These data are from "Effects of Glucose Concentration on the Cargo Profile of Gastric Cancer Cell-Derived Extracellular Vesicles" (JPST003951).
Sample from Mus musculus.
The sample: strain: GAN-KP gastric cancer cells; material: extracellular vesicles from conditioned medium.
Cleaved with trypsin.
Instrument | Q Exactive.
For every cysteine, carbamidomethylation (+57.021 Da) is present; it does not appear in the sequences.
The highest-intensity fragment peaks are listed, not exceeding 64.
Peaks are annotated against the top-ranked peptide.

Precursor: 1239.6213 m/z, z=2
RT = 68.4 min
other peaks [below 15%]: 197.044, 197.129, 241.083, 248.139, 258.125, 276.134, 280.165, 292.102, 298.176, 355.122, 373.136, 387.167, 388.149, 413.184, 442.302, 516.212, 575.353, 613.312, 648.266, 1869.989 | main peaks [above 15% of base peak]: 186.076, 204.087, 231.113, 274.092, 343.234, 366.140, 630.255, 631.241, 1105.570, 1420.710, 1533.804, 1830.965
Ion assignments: {"y3": 343.234, "y4": 442.302, "y10": 1105.570, "y13": 1420.710, "y14": 1533.804, "y17": 1830.965, "b2": 276.134, "b5": 648.266, "b2-H2O": 258.125, "b3-H2O": 387.167, "b3-NH3": 388.149, "b4-H2O": 516.212, "b5-H2O": 630.255, "b5-NH3": 631.241, "a2": 248.139, "internal VP": 197.129, "internal PSI-H2O": 280.165, "internal PSI": 298.176, "internal EEN-H2O": 355.122, "internal EEN": 373.136}
Best match: QFEENPSIISDLTGTSMWVPVK
Confidence in the match: 90%
Other candidates: -
Mods: none; Molecular formula: C111H172N26O36S; Share of listed intensity explained: 66%; Backbone bonds with an ion: 7 of 21; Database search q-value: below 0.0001; Protein's organism: Mus musculus; Precursor neutral mass: 2477.228 Da; Order not fixed by the main ion series: Q1-F2, E3-N5, P6-I8, S10-L12, T13-W18, P20-K22